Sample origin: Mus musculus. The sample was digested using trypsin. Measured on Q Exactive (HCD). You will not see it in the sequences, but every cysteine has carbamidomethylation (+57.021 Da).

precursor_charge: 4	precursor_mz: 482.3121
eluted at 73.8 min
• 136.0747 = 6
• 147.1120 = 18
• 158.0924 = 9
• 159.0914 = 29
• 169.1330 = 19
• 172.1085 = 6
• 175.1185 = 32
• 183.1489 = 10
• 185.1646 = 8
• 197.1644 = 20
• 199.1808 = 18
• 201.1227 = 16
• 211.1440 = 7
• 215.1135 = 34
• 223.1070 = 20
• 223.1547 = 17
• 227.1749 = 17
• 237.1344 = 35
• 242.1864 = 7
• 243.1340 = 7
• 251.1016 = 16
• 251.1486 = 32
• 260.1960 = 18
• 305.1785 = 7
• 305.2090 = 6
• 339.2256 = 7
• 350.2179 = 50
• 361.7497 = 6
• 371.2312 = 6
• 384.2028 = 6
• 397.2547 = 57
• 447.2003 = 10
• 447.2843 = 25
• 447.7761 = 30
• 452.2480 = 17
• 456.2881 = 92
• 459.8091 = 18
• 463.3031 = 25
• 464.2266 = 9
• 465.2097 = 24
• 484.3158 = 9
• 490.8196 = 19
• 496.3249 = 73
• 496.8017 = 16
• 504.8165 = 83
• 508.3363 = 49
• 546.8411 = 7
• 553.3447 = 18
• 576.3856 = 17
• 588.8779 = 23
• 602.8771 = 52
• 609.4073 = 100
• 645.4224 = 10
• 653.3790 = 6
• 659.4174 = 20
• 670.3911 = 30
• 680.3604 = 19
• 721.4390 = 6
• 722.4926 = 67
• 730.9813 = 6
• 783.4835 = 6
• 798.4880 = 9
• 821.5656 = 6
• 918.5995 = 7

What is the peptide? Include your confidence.
* KIEIWKLPPVLLVHLK	secure

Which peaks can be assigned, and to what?
147.1120 y1; 260.1960 y2; 397.2547 y3; 496.3249 y4; 609.4073 y5; 305.2090 y5^2; 722.4926 y6; 361.7497 y6^2; 821.5656 y7; 918.5995 y8; 459.8091 y8^2; 508.3363 y9^2; 339.2256 y9^3; 242.1864 b2; 371.2312 b3; 484.3158 b4; 670.3911 b5; 798.4880 b6; 456.2881 b7^2; 504.8165 b8^2; 553.3447 b9^2; 602.8771 b10^2; 659.4174 b11^2; 447.2843 b7-H2O^2; 447.7761 b7-NH3^2; 183.1489 internal-LP-CO; 199.1808 internal-LL-CO; 211.1440 internal-LP; 223.1547 internal-HL-CO; 227.1749 internal-LL; 237.1344 internal-VH; 243.1340 internal-IE; 251.1486 internal-HL; 350.2179 internal-LVH; 463.3031 internal-LLVH; 159.0914 imm. W

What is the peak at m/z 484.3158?
m/z 484.3158: b4, the first 4 residues (KIEI), charge 1+.

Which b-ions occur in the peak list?
b2, b3, b4, b5, b6, b7, b8, b9, b10 and b11.

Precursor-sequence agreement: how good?
Calculated m/z: 482.3130; error: -1.9 ppm.